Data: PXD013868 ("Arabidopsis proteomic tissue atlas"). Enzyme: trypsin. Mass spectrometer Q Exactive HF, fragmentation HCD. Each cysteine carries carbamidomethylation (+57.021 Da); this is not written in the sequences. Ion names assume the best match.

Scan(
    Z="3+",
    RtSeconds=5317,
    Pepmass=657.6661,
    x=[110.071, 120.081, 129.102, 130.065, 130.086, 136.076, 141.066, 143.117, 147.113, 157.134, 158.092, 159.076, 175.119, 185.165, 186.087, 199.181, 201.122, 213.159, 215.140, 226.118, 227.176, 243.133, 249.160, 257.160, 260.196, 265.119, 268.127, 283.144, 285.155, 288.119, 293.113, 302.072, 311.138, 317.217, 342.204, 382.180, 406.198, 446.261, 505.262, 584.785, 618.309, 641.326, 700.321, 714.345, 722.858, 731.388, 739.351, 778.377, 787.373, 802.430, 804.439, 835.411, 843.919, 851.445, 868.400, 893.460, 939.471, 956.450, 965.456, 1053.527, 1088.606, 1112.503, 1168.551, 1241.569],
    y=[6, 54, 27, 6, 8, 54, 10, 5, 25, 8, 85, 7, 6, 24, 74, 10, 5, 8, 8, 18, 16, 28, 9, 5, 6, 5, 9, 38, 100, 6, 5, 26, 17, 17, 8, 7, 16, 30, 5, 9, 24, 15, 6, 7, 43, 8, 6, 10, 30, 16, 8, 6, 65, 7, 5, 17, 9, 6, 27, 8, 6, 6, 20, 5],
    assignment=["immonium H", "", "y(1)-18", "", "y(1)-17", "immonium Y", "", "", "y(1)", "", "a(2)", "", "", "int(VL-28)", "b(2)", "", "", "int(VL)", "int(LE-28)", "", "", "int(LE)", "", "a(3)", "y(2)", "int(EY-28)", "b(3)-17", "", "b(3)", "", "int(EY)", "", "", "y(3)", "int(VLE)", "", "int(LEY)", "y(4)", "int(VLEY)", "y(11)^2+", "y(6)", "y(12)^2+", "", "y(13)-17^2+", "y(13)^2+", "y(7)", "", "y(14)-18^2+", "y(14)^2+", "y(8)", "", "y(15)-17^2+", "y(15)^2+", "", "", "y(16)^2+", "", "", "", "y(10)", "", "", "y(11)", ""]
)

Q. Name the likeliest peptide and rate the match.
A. NAVLEYIDNHALGDEGIK
Chance of being right: 99%
Could also be: none

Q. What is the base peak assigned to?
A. Ion b(3) is the peak at m/z 285.155: the first 3 residues (NAV), charge 1+.

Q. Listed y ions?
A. y1, y2, y3, y4, y6, y7, y8, y10, y11, y12, y13, y14, y15 and y16.

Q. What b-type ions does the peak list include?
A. b2 and b3.